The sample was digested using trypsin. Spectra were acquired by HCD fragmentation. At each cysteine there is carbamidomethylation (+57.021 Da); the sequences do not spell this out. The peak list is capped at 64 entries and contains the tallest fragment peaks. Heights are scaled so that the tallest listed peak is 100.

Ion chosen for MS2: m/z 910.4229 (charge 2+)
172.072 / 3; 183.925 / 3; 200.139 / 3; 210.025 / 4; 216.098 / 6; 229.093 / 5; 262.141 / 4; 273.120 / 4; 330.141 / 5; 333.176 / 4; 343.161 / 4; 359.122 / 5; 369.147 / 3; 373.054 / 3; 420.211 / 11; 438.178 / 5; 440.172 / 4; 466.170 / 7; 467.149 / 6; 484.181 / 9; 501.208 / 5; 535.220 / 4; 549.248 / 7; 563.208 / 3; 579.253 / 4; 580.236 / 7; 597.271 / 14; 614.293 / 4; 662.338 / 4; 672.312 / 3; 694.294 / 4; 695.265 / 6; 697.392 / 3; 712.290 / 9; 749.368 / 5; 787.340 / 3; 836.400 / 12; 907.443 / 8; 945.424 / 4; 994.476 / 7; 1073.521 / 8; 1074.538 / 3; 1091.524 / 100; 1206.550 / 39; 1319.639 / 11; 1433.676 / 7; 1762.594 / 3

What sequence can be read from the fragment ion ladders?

The precursor has m/z 910.4229 and charge 2+, which gives a neutral mass of 1818.831 Da.

y series read C-terminus first; origin at water plus a proton (19.018):
y2 262.141: +243.123 = a gap, perhaps D + K, or R + S
y3 333.176: +71.035 = A
y4 420.211: +87.035 = S
y5 549.248: +129.037 = E
y6 662.338: +113.090 = L/I
y7 749.368: +87.030 = S
y8 836.400: +87.032 = S
y9 907.443: +71.043 = A
y10 994.476: +87.033 = S
y11 1091.524: +97.048 = P
y12 1206.550: +115.026 = D
y13 1319.639: +113.089 = L/I
y14 1433.676: +114.037 = N
What remains between the final y ion and the whole peptide (MH+)? 386.16 = residues left unassigned

b ions read from the N-terminal end; the starting point is a proton (1.007):
b2 172.072: +171.065 = a gap, perhaps G + N
b3 273.120: +101.048 = T
b5 501.208: +228.088 = a gap, perhaps M + P, or N + N
b6 614.293: +113.085 = L/I

From b 273.120, y 1433.676 and the neutral mass: 114.05 = N

Sequence with mass gaps: [gap 171.065]TNNLDPSASSLESA[gap 243.123]. Any L could be I.

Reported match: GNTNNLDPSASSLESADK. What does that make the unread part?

Gap 171.065 -> GN (171.064)
Gap 243.123 -> DK (243.122)
Calculated mass 1818.823 Da; observed 1818.831 Da.

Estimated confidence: 0.99
Peaks accounted for: 1091.52 = y11, 1206.55 = y12, 597.27 = b6-NH3, 836.40 = y8, 420.21 = y4, 1319.64 = y13, 484.18 = b5-NH3, 712.29 = b7-NH3, 1073.52 = y11-H2O, 907.44 = y9, 1433.68 = y14, 994.48 = y10, 549.25 = y5, 216.10 = int. NT, 229.09 = int. NN, 330.14 = int. NTN, 749.37 = y7, 501.21 = b5, 614.29 = b6, 262.14 = y2, 343.16 = int. NLD, 662.34 = y6, 273.12 = b3, 333.18 = y3, 172.07 = b2, 369.15 = b4-H2O